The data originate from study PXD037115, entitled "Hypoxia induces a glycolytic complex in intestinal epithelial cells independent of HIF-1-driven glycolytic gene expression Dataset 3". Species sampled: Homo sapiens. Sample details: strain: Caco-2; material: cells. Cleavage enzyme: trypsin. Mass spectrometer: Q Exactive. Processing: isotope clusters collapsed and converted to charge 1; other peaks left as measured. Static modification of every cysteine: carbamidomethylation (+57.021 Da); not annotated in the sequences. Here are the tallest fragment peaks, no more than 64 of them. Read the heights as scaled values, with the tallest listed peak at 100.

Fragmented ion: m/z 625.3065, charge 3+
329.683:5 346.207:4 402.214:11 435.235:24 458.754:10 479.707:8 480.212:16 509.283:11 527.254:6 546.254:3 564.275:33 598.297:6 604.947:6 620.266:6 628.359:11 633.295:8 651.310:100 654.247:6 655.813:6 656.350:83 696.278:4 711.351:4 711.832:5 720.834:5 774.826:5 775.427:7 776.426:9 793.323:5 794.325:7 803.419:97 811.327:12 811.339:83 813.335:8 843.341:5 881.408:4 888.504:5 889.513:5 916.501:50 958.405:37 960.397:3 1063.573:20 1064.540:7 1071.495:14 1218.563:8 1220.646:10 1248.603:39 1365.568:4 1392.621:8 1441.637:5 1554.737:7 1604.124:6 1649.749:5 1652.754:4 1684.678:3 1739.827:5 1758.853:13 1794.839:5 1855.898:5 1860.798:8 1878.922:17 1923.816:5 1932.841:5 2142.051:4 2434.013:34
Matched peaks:
* 803.419 = y6
* 402.214 = y6++
* 916.501 = y7 +L
* 458.754 = y7++
* 958.405 = b8
* 479.707 = b8++
* 1071.495 = b9 +L
* 775.427 = y13-NH3++
* 527.254 = b9-H2O++
Best hit: M(ox)CKPPGDRLRQTENR
Match confidence: 0.45
Observed mass: 1872.898 Da